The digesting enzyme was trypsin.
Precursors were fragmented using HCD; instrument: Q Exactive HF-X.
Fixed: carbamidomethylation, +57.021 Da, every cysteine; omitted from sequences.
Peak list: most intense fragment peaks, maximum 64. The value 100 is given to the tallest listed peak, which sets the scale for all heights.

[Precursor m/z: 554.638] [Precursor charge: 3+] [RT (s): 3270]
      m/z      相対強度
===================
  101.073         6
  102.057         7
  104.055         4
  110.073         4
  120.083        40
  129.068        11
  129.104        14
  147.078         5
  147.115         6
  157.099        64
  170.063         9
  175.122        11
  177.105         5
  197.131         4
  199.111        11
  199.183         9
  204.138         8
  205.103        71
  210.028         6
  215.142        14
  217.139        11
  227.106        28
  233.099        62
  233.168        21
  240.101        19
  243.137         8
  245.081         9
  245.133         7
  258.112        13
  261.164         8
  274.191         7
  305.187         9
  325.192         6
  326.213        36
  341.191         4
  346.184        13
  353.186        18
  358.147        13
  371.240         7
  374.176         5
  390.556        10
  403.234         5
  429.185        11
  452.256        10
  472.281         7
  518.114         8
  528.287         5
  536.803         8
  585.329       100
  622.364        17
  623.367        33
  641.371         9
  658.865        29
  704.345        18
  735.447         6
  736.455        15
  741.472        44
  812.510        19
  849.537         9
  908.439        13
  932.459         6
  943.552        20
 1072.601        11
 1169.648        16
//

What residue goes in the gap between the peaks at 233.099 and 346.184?
They sit 113.085 apart, and that matches leucine or isoleucine (L/I) (residue mass 113.084).

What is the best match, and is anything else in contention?
TMIFPEMAPLKVER, 99%

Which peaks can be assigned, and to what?
y10++ at 585.329, a2 at 205.103, b2 at 233.099, y6 at 741.472, immonium F at 120.083, y11++ at 658.865, int(PE) at 227.106, int(IF-CO) at 233.168, y8 at 943.552, y7 at 812.510, y10 at 1169.648, int(PEM) at 358.147, b3 at 346.184, y1 at 175.122, int(PE-CO) at 199.111, int(FP-CO) at 217.139, y9 at 1072.601, int(PEMA) at 429.185, int(IF) at 261.164, y9++ at 536.803, int(FP) at 245.133, y8++ at 472.281, immonium E at 102.057, y6++ at 371.240, y3 at 403.234, int(FPE) at 374.176, y9-NH3++ at 528.287, immonium M at 104.055

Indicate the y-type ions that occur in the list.
y1, y3, y6, y7, y8, y9, y10 and y11.

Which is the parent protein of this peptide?
ABC membrane transporter (ATP-binding protein) required for cytochrome bb' function (cydD, A0A2X0SF69, Brochothrix thermosphacta), residues 332 to 345; it is shared, with other genes numbering 1.

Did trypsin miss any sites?
Yes, 1; the enzyme did not cut after K11.